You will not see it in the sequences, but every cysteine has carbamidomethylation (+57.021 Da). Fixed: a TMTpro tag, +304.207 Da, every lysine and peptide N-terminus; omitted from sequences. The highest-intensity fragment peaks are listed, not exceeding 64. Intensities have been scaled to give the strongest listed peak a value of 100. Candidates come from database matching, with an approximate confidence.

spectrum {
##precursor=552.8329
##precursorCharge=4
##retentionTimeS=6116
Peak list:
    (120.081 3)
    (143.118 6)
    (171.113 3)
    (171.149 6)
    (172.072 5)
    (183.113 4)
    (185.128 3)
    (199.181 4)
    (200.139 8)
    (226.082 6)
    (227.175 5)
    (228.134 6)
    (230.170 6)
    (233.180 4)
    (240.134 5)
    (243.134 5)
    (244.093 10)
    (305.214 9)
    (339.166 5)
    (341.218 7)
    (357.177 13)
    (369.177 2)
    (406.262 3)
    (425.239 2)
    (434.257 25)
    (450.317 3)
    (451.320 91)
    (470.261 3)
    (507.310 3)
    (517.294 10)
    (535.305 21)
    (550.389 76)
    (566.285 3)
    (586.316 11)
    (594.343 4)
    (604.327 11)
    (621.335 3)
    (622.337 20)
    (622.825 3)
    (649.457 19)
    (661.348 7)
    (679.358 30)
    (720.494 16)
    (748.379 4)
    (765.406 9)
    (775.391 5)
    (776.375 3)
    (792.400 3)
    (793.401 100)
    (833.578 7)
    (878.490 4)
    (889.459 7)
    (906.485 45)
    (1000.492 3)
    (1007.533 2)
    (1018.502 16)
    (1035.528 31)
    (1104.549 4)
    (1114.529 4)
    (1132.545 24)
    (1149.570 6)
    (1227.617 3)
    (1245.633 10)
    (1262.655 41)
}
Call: ETSGNLENLLLAVVK
Posterior probability: 99%
Modifications: only the fixed ones
Calculated mass: 2207.3022 Da
Explained intensity: 91%
Backbone bonds with an ion: 14 of 14
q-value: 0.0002
Protein's organism: Rattus norvegicus
Neutral mass: 2207.302 Da
Order taken from the database: none
Peak identities: 793.401 b5; 451.320 y1; 550.389 y2; 906.485 b6; 1262.655 b9; 1035.528 b7; 679.358 b4; 434.257 b1; 1132.545 b8-NH3; 535.305 b2; 622.337 b3; 649.457 y3; 720.494 y4; 1018.502 b7-NH3; 357.177 int. NLE; 604.327 b3-H2O; 517.294 b2-H2O; 1245.633 b9-NH3; 244.093 int. EN; 765.406 a5; 305.214 intact tag; 200.139 int. NL-CO; 661.348 b4-H2O; 889.459 b6-NH3; 341.218 int. NLL; 833.578 y5; 228.134 int. NL; 143.118 int. AV-CO; 1149.570 b8; 226.082 int. EN-H2O; 243.134 int. LE; 227.175 int. LL; 172.072 int. GN; 775.391 b5-H2O; 339.166 int. NLE-H2O; 594.343 a3; 199.181 int. LL-CO; 878.490 a6; 406.262 a1; 185.128 int. LA; 470.261 int. LENL; 776.375 b5-NH3; 171.113 int. AV; 507.310 a2; 1007.533 a7

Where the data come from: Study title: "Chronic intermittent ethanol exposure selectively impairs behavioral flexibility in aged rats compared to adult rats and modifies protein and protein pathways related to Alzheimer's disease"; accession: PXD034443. Material from Rattus norvegicus was analysed. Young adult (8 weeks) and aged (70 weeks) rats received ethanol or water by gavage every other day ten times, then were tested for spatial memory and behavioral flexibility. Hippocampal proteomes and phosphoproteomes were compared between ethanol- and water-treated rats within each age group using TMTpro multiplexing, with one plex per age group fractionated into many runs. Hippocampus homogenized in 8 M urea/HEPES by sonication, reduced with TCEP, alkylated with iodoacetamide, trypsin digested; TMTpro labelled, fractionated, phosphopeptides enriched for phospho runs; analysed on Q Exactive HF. Sample conditions: material: hippocampus; time: young adult (8 weeks old at start); tmt mix: ethanol gavage and water gavage rats; fraction: 10. Digestion: trypsin. The instrument in this experiment was Q Exactive HF.